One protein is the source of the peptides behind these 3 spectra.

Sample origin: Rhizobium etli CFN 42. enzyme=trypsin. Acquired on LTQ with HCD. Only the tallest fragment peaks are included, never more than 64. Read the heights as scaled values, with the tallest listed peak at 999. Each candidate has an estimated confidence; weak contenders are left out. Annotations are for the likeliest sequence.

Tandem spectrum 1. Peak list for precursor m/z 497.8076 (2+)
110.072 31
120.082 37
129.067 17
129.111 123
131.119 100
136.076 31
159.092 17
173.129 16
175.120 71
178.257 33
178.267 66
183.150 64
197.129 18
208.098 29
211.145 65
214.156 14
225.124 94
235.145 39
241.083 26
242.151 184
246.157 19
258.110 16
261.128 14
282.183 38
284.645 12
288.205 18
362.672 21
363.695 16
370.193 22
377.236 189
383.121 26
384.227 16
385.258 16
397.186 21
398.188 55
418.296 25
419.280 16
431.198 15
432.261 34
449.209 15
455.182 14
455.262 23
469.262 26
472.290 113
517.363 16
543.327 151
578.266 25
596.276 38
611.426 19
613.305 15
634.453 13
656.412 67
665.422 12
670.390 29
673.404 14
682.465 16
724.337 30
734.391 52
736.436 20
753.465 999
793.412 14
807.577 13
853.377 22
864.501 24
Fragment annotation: y1 (175.120), int PL-CO (183.150), int PL (211.145), a2 (214.156), b2-NH3 (225.124), b2 (242.151), int PLA (282.183), y2 (288.205), y7²⁺ (377.236), y8-H2O²⁺ (432.261), y4-NH3 (455.262), y4 (472.290), y5 (543.327), y6 (656.412), y7-NH3 (736.436), y7 (753.465), y8-NH3 (864.501)
Peptide matches:
* IQPLAPSLR, 0.99

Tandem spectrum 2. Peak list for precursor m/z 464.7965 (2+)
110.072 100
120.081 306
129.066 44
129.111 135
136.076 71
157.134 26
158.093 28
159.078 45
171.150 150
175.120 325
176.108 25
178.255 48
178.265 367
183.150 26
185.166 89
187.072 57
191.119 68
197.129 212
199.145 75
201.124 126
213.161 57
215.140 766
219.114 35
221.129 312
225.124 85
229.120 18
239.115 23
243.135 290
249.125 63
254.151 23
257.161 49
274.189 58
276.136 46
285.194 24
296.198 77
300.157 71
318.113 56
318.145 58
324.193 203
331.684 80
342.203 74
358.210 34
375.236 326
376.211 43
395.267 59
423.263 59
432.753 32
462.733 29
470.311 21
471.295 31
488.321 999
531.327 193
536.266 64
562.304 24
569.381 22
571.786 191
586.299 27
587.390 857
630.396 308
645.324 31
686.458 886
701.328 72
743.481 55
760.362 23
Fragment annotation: y1-NH3 (158.093), int VV-CO (171.150), y1 (175.120), int IV-CO (185.166), int VV (199.145), int TV (201.124), int IV (213.161), a2 (215.140), b2-H2O (225.124), b2 (243.135), y2-NH3 (257.161), y2 (274.189), y5-H2O²⁺ (285.194), b3-H2O (324.193), b3 (342.203), y3-NH3 (358.210), y3 (375.236), b4-H2O (423.263), y4-H2O (470.311), y4-NH3 (471.295), y4 (488.321), y5-H2O (569.381), y5 (587.390), y6 (686.458)
Peptide matches:
* EIVVLTVR, 0.99

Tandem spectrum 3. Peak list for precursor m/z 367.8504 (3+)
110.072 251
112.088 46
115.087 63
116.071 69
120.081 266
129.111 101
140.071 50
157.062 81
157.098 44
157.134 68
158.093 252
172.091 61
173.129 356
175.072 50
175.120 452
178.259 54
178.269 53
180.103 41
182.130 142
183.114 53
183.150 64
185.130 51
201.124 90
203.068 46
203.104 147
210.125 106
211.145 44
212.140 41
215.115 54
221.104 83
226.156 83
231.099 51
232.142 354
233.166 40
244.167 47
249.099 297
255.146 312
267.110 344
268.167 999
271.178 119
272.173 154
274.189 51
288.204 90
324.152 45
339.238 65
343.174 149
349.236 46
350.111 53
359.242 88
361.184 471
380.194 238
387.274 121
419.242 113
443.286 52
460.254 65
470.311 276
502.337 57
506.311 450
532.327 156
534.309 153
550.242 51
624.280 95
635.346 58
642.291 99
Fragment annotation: immonium H (110.072), immonium R-NH3 (112.088), immonium F (120.081), y1-NH3 (158.093), y3-H2O²⁺ (172.091), y1 (175.120), y2-NH3 (215.115), y2 (232.142), b2-H2O (249.099), b2 (267.110), y3-H2O (343.174), y3 (361.184), b3 (380.194), y4 (460.254), b5-H2O (624.280), b5 (642.291)
Peptide matches:
* EHLFDVEGR, 0.99

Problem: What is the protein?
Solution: Probable aminotransferase protein (RHE_CH00224, Q2KDN8).

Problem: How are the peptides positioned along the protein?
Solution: EIVVLTVR (100-107), IQPLAPSLR (199-207), EHLFDVEGR (580-588).

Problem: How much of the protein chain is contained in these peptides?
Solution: 3% of the sequence (26 out of 975 residues).